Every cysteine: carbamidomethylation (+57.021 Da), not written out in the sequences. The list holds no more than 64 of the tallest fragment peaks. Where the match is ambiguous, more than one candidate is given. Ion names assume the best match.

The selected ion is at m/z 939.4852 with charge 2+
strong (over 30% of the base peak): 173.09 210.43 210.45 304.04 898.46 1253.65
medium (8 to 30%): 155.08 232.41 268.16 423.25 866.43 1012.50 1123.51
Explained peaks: 423.25 = y3 | 898.46 = y8 | 1012.50 = y9 | 1253.65 = y11 | 155.08 = b2 | 268.16 = b3
Proposed sequence: GPLEEVLQNPAGYSLYK 0.90
Modified residues: none; Calculated monoisotopic mass: 1876.9571 Da; Backbone bonds with an ion: 6 of 16; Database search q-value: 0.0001; Source protein: Uncharacterized protein (TGME49_275650, S8GTL7); Protein positions: 48-64; Order taken from the database: G1-P2, E4-V6, L7-Q8, P10-S14, L15-K17

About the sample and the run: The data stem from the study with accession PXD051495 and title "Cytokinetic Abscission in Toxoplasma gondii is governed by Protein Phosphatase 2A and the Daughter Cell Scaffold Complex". Organism: Toxoplasma gondii. Peptides were produced with trypsin as the protease. Instrument used: Q Exactive HF.